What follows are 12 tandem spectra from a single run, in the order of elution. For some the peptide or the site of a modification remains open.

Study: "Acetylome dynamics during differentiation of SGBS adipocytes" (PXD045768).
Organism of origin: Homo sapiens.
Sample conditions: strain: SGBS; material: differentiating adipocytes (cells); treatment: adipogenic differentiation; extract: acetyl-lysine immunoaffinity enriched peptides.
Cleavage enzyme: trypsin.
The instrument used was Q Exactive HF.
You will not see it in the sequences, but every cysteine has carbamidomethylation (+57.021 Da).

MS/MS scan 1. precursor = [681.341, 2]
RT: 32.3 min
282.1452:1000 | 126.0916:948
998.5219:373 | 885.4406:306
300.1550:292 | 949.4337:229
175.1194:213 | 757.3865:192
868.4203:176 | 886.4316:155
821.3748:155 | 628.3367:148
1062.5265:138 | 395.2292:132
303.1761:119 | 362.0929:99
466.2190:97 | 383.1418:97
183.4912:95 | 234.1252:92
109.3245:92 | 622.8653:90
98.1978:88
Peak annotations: 175.12 [y1 +R], 303.18 [y2 +Q], 821.37 [y6], 949.43 [y7 +Q], 1062.53 [y8 +L], 300.16 [b2 +EK(+42.01)], 628.34 [y5-CH4SO], 757.39 [y6-CH4SO], 885.44 [y7-CH4SO], 466.22 [y7-H2O 2+], 998.52 [y8-CH4SO], 282.15 [b2-H2O], 395.23 [b3-H2O], 126.09 [K(ac)-NH3 immonium]
Matches:
1) EK(+42.01)LQEEM(+15.99)LQR: 85%
2) (+42.01)-EKLQEEM(+15.99)LQR: 10%
Theoretical neutral mass: 1360.6657 Da; Matched intensity: 82%; Bond coverage: 5 of 9; Species: Homo sapiens; Residues the ladder does not order: E1-K2, E5-L8

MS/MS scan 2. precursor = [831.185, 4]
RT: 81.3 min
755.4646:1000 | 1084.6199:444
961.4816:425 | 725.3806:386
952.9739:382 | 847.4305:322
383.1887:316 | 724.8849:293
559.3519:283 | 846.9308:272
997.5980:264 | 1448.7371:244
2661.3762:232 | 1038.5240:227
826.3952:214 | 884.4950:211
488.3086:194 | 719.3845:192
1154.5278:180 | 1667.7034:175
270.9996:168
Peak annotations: 488.31 [y4], 559.35 [y5 +A], 755.46 [y7 +PV], 884.50 [y8 +E], 997.60 [y9 +L], 1084.62 [y10 +S], 724.88 [b14 2+], 846.93 [b16 2+ +PM(+15.99)], 952.97 [b18 2+ +PD], 725.38 [b14 2+ 13C], 847.43 [b16 2+ 13C]
Matches:
1) SVVLMSHLGRPDGVPM(+15.99)PDK(+42.01)YSLEPVAVELK: 80%
2) SVVLM(+15.99)SHLGRPDGVPMPDK(+42.01)YSLEPVAVELK: 5%
Species: Homo sapiens

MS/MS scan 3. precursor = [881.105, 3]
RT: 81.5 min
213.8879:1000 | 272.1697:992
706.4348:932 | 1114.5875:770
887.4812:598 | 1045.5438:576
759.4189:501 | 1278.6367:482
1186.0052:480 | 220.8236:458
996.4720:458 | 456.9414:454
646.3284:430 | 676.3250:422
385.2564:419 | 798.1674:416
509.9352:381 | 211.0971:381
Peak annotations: 272.17 [y2 +PR], 385.26 [y3 +I], 646.33 [y5 +CT], 759.42 [y6 +L], 887.48 [y7 +Q], 1114.59 [y9 +GK(+42.01)]
Matches:
1) KLEFSPQTLCCYGK(+42.01)QLCTIPR: 90%
Theoretical neutral mass: 2640.2862 Da; Matched intensity: 37%; Bond coverage: 6 of 20; Species: Homo sapiens; Residues the ladder does not order: K1-Y12, G13-K14, C17-T18, P20-R21

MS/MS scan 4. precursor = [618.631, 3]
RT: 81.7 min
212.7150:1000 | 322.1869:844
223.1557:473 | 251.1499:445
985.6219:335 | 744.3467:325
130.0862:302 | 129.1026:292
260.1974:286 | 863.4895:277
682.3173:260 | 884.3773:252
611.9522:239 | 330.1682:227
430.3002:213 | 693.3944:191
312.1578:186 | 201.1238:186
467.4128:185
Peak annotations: 322.19 [y2 +FR], 682.32 [y6], 884.38 [y8 +SD], 330.17 [b3 +TDL], 744.35 [b6 +EK(+42.01)D], 312.16 [b3-H2O]
Matches:
1) TDLEK(+42.01)DIISDTSGDFR: 85%
Theoretical neutral mass: 1852.8691 Da; Matched intensity: 32%; Bond coverage: 5 of 15; Residues the ladder does not order: T1-L3, E4-D6, S9-D10, T11-D14, F15-R16

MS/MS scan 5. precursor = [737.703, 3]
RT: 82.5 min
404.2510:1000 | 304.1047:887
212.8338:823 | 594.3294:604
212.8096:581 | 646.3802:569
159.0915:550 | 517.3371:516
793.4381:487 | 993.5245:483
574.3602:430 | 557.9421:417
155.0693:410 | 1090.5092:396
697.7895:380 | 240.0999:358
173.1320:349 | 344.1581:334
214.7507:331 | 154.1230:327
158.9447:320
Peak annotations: 404.25 [y3 +SK(+42.01)K], 517.34 [y4 +I], 646.38 [y5 +E], 793.44 [y6 +F], 993.52 [y8 +EA], 1090.51 [b10], 344.16 [int. QSQ]
Matches:
1) GIVDQSQQAYQEAFEISK(+42.01)K: 85%
2) GIVDQSQQAYQEAFEISKK(+42.01): 5%
Theoretical neutral mass: 2210.0855 Da; Matched intensity: 36%; Bond coverage: 6 of 18; Species: Homo sapiens; Residues the ladder does not order: G1-Y10, E12-A13, S17-K19

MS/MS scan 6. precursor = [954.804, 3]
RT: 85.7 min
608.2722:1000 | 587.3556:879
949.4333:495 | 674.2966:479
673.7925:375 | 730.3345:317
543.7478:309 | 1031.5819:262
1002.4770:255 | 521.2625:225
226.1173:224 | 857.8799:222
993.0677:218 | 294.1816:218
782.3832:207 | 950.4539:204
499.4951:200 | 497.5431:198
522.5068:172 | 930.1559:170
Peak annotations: 521.26 [y5], 1031.58 [y9], 949.43 [b8], 543.75 [b9 2+ +H], 608.27 [b10 2+ +E], 673.79 [b11 2+ +M], 730.33 [b12 2+ +I], 857.88 [b15-H2O 2+], 674.30 [b11 2+ 13C]
Matches:
1) TREGNDLYHEMIESGVINLK(+42.01)DATSK: 80%
2) TREGNDLYHEMIESGVINLKDATSK(+42.01): 10%
Species: Homo sapiens

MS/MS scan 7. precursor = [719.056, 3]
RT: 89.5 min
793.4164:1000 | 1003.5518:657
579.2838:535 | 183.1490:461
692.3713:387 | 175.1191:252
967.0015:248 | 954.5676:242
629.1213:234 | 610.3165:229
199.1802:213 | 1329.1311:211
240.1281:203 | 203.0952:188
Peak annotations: 175.12 [y1 +R], 579.28 [y4 +FQE], 692.37 [y5 +I], 793.42 [y6 +T], 1003.55 [y8 +PI]
Matches:
1) AENGK(+42.01)LVINGNPITIFQER: 85%
2) (+42.01)-AENGKLVINGNPITIFQER: 5%
Theoretical neutral mass: 2154.1433 Da; Matched intensity: 56%; Bond coverage: 5 of 18; Species: Homo sapiens; Residues the ladder does not order: A1-N11, P12-I13, F16-E18

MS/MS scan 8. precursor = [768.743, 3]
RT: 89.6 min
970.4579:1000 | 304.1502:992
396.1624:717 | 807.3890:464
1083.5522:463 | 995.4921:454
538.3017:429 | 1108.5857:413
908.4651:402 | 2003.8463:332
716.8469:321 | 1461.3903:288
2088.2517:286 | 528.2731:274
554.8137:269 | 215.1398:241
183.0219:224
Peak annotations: 908.47 [y7], 995.49 [y8 +S], 1108.59 [y9 +L], 538.30 [b5], 807.39 [b8 +PGD], 970.46 [b9 +Y], 1083.55 [b10 +I]
Matches:
1) SLLHSPGDYILLSADK(+42.01)YEIK: 85%
2) SLLHSPGDYILLSADKYEIK(+42.01): 5%
Theoretical neutral mass: 2303.2049 Da; Matched intensity: 48%; Bond coverage: 7 of 19; Species: Homo sapiens; Residues the ladder does not order: S1-S5, P6-D8, A14-K20

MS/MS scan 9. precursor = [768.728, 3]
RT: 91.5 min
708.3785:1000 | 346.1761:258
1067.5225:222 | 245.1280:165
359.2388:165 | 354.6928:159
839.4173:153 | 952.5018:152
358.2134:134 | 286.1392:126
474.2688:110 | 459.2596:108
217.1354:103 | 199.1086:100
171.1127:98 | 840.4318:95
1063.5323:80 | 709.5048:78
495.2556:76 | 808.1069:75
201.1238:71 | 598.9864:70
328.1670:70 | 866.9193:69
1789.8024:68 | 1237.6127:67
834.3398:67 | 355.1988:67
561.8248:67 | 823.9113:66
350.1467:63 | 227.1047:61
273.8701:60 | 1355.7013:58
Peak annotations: 359.24 [y3 +LAR], 474.27 [y4 +D], 708.38 [y6 +PH], 354.69 [y6 2+], 839.42 [y7 +M], 952.50 [y8 +L], 866.92 [y15 2+], 199.11 [b2 +TP], 346.18 [b3 +F], 459.26 [b4 +L], 328.17 [b3-H2O], 171.11 [a2], 201.12 [int. LS], 217.14 [int. PF-CO], 245.13 [int. PF], 286.14 [int. K(+42.01)D], 350.15 [int. PHD], 358.21 [int. PFL]
Matches:
1) TPFLLSGTSYK(+42.01)DLMPHDLAR: 99%
Theoretical neutral mass: 2303.1620 Da; Matched intensity: 71%; Bond coverage: 9 of 19; Species: Homo sapiens; Residues the ladder does not order: T1-P2, S6-D12, P15-H16, L18-R20

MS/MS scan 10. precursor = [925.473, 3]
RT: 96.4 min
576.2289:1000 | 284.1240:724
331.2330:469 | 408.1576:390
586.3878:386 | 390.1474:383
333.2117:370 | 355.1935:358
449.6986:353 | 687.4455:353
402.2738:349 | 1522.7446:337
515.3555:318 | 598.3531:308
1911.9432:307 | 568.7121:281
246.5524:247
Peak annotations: 331.23 [y3 +LAK], 402.27 [y4 +A], 515.36 [y5 +L], 586.39 [y6 +A], 687.45 [y7 +T], 284.12 [int. PAD]
Matches:
1) LGNNCVFAPADVTSEK(+42.01)DVQTALALAK: 55%

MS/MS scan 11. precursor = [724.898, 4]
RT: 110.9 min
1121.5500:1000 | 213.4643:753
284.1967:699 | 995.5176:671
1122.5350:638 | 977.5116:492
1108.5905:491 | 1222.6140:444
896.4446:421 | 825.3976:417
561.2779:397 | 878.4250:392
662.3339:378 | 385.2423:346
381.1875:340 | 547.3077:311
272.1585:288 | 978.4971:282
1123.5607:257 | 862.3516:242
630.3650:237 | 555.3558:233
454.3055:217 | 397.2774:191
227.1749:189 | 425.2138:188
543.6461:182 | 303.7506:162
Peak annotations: 547.31 [y5], 662.33 [y6 +D], 825.40 [y7 +Y], 1121.55 [y10 +PAQ], 561.28 [y10 2+], 1222.61 [y11 +T], 272.16 [b3 +SAL], 896.44 [b9], 995.52 [b10 +V], 1108.59 [b11 +I], 878.43 [b9-H2O], 977.51 [b10-H2O], 227.17 [int. IL], 284.20 [int. LK(+42.01)], 385.24 [int. LK(+42.01)T], 397.28 [int. LLK(+42.01)]
Matches:
1) SALSGHLETVILGLLK(+42.01)TPAQYDASELK: 90%
Theoretical neutral mass: 2895.5593 Da; Matched intensity: 66%; Bond coverage: 9 of 26; Residues the ladder does not order: S1-L3, S4-T9, L12-K16, P18-Q20, A23-K27

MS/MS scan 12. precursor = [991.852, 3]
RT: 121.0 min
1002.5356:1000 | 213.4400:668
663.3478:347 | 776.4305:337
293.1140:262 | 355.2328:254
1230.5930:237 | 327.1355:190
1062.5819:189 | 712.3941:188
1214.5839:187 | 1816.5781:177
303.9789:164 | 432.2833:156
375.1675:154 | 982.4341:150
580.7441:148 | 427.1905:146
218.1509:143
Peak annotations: 218.15 [y2 +AK], 432.28 [y4 +TL], 663.35 [y6 +AC], 776.43 [y7 +L], 1002.54 [y9 +PE], 1230.59 [y11 +NN], 355.23 [b4], 1062.58 [b10], 712.39 [b7-NH3], 293.11 [int. YE], 327.14 [int. YY], 375.17 [int. CTL]
Matches:
1) LGLALNFSVFYYEILNNPELACTLAK: 90%
Theoretical neutral mass: 2972.5358 Da; Matched intensity: 68%; Bond coverage: 8 of 25; Species: Homo sapiens; Residues the ladder does not order: L1-A4, L5-F10, Y11-L15, P18-E19, A21-C22, T23-L24, A25-K26